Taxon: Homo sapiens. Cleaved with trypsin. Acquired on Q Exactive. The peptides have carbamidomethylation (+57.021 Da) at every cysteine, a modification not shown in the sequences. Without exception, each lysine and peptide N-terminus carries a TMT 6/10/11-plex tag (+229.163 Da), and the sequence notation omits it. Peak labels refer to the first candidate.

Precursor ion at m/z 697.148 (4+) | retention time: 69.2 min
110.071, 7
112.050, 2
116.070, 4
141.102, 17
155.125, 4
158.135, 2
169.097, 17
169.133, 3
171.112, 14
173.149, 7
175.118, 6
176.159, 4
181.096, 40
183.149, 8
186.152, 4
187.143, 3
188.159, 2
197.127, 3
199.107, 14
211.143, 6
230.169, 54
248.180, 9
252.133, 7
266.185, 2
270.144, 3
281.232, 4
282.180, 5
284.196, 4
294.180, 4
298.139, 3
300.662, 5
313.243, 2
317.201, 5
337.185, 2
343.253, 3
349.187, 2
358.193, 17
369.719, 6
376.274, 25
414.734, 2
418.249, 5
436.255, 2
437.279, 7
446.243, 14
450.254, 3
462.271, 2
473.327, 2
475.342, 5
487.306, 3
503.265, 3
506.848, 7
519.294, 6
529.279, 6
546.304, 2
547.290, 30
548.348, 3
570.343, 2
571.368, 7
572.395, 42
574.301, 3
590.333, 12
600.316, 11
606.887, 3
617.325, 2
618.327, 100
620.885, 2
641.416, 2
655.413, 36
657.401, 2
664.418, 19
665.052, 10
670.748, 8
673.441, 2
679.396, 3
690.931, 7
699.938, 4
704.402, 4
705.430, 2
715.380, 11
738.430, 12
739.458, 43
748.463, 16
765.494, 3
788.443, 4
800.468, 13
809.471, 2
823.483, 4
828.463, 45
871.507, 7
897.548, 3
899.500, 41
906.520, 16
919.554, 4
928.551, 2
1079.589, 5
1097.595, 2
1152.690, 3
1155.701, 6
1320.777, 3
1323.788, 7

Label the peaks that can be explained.
376.27: y1
475.34: y2
572.40: y3
704.40: y8 2+
788.44: y10 2+
317.20: b1
446.24: b2
547.29: b3
618.33: b4
715.38: b5
828.46: b6
899.50: b7
1097.60: b9
506.85: y5-H3PO4 2+
571.37: y6-H3PO4 2+
606.89: y7-H3PO4 2+
655.41: y8-H3PO4 2+
690.93: y9-H3PO4 2+
739.46: y10-H3PO4 2+
529.28: b3-H2O
600.32: b4-H2O
1079.59: b9-H2O
418.25: a2
519.29: a3
590.33: a4
800.47: a6
871.51: a7
141.10: internal AP-CO
169.10: internal AP
169.13: internal PV-CO
171.11: internal PT-CO
181.10: internal PT-H2O
183.15: internal PL-CO
197.13: internal PV
199.11: internal PT
211.14: internal PL
252.13: internal TAP-H2O
270.14: internal TAP
282.18: internal APL
298.14: internal PAE
337.19: internal PAPA
487.31: internal EK
823.48: internal PAPAEK
230.17: cleaved tag

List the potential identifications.
SETAPLAPTIPAPAEKT(ph)PVK
Probability correct: 99%

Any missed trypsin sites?
The count is 1, after K16.

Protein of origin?
Histone H1.3 (H1-3, P16402), residues 2 to 21.

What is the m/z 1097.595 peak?
m/z 1097.595 is b9: the first 9 residues (SETAPLAPT), charge 1+.

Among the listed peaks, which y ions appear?
y1, y2, y3, y8 and y10.